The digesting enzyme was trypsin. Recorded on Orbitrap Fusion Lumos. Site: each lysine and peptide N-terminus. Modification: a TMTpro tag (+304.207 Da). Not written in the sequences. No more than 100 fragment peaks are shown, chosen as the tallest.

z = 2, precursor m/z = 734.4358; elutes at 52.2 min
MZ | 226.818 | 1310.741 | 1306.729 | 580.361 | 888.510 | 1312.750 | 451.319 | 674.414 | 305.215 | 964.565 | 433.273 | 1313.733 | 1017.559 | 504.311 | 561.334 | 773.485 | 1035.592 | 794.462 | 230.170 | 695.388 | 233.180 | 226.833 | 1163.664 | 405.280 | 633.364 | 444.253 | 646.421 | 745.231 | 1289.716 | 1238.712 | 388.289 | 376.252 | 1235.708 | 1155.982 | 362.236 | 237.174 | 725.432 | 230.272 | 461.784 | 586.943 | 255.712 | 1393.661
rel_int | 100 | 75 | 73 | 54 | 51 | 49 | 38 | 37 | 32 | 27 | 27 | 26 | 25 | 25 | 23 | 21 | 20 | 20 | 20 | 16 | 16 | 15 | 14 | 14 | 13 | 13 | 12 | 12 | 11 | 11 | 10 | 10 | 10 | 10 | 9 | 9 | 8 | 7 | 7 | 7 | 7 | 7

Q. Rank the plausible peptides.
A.
1) GAAGIVDEK [high]

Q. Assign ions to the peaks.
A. [(305.215, "whole tag"), (362.236, "b1"), (405.280, "a2"), (433.273, "b2"), (451.319, "y1"), (504.311, "b3"), (561.334, "b4"), (580.361, "y2"), (646.421, "a5"), (674.414, "b5"), (695.388, "y3"), (725.432, "prec-H2O++"), (773.485, "b6"), (794.462, "y4"), (888.510, "b7"), (964.565, "y6"), (1017.559, "b8"), (1035.592, "y7")]

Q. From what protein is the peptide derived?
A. Polysialic acid capsule expression protein (kpsF, Q6MPN9), residues 231 to 239.

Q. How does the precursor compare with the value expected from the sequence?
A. The computed m/z is 734.4368; the error is therefore -1.3 ppm.

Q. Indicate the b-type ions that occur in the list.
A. b1, b2, b3, b4, b5, b6, b7 and b8.